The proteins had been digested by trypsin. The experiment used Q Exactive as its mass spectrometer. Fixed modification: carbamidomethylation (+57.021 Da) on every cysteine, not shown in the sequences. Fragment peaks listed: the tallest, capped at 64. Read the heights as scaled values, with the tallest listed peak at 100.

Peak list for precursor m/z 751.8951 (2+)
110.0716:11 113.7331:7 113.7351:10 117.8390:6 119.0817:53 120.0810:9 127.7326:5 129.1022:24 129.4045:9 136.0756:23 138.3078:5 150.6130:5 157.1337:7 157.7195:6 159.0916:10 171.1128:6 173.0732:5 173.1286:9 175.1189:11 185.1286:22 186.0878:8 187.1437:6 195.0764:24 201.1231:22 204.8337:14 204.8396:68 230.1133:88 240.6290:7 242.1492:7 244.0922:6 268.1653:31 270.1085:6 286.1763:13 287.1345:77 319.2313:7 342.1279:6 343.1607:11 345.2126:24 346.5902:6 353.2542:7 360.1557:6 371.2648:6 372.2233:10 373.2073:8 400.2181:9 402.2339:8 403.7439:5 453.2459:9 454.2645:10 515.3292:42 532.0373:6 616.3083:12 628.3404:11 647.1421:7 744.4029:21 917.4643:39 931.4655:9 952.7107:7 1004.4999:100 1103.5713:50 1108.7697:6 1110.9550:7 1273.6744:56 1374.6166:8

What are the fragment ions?
y1 +R (175.1189), y5 (515.3292), y9 (917.4643), y10 +S (1004.4999), y11 +V (1103.5713), y13 +GL (1273.6744), b2 +TQ (230.1133), b3 +G (287.1345), b4 +L (400.2181), y13-H2O 2+ (628.3404), b3-NH3 (270.1085), a4 (372.2233), internal-GL (171.1128), internal-QG (186.0878)

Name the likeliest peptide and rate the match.
TQGLVSSAEDLGVAR
How sure: 99%

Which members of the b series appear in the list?
b2, b3 and b4.

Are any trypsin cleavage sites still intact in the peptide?
The peptide contains none.

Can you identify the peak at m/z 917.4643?
The ion at m/z 917.4643 is y9, corresponding to the last 9 residues (SAEDLGVAR), charge 1+.